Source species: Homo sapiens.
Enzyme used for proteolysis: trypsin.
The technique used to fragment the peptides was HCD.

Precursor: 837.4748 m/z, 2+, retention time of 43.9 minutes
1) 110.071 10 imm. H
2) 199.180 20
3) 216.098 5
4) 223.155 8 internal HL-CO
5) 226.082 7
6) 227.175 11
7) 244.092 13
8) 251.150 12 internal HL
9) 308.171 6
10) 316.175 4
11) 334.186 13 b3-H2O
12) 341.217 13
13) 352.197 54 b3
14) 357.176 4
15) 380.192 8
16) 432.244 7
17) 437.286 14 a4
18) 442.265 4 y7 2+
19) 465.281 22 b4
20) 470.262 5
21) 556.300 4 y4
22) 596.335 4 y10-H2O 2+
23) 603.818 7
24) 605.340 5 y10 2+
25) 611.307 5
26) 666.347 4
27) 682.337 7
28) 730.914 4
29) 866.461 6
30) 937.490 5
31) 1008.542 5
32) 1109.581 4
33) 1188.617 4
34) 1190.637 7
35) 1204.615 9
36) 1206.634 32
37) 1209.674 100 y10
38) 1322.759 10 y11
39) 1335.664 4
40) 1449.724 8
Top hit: LTHLPQTLTIHLMR
ID confidence: 90%
Mods: none
Chemical formula: C75H128N22O19S
Calculated monoisotopic mass: 1672.9447 Da
Source protein: Ubl carboxyl-terminal hydrolase 18 (USP18, Q9UMW8)
Location: 245-258
Taxon: Homo sapiens
Measured neutral mass: 1672.935 Da
Residues the ladder does not order: L1-H3, P5-T7, L8-I10, H11-R14